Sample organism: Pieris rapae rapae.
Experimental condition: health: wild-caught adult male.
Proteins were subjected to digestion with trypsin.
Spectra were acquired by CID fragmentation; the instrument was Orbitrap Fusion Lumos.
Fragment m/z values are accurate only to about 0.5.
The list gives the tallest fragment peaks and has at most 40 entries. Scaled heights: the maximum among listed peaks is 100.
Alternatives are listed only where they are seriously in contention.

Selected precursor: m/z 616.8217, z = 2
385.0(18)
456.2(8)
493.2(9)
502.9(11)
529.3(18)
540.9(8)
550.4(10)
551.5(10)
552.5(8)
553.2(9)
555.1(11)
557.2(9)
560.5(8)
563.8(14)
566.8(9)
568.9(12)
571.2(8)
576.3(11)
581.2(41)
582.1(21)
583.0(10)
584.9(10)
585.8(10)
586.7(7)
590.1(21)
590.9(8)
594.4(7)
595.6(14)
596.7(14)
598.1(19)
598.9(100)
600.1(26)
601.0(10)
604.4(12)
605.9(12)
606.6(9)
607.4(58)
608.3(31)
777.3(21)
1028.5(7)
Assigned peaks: 777.3: y7; 502.9: y9^2 +NI; 456.2: b4; 607.4: parent-18^2
Peptide candidates:
1. NNNIIFNNAAK	strong, 90%
Modifications: none; Formula: C53H85N17O17; Monoisotopic mass: 1231.6309 Da; Precursor mass error: -1.7 ppm; Cleavages seen: 2 of 10; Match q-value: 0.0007; Observed mass: 1231.629 Da